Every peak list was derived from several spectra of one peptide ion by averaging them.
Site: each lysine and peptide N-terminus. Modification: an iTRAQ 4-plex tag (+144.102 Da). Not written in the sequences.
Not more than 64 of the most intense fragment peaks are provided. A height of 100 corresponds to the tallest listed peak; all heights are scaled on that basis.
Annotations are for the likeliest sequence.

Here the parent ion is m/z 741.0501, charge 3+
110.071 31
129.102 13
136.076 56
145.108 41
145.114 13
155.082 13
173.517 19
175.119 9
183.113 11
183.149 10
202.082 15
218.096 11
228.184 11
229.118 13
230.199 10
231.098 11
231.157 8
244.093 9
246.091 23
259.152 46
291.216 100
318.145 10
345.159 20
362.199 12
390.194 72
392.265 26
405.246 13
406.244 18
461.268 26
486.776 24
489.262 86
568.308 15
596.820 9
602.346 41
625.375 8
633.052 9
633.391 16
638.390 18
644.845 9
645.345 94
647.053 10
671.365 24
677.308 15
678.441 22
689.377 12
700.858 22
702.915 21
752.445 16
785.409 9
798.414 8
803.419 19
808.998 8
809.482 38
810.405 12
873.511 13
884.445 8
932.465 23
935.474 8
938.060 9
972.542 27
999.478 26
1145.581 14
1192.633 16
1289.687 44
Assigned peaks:
- y1, 291.22
- y2, 406.24
- y3, 678.44
- y4, 809.48
- y4(2+), 405.25
- y5, 972.54
- y5(2+), 486.78
- y6(2+), 568.31
- y7, 1192.63
- y7(2+), 596.82
- y8, 1289.69
- y8(2+), 645.35
- y11(2+), 810.41
- b1, 259.15
- b2, 390.19
- b3, 489.26
- b4, 602.35
- b5, 689.38
- b6, 803.42
- b7, 932.47
- y9-H2O(2+), 700.86
- b5-H2O, 671.37
- b6-H2O, 785.41
- a1, 231.16
- a2, 362.20
- a3, 461.27
- internal PG, 155.08
- internal SN, 202.08
- internal NE, 244.09
- internal PGY, 318.15
- internal PGYYMK, 884.45
- imm(Y), 136.08
- intact tag, 145.11
Ranking: {"NMVLSNEPGYYMKDK": "99%"}
PTMs: only the fixed ones; Chemical formula: C90[13C]9H157N22[15N]3O28S2; Calculated mass: 2220.1284 Da; Intensity explained: 69%

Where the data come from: Species of origin: Plasmodium falciparum. Fragmentation technique: HCD.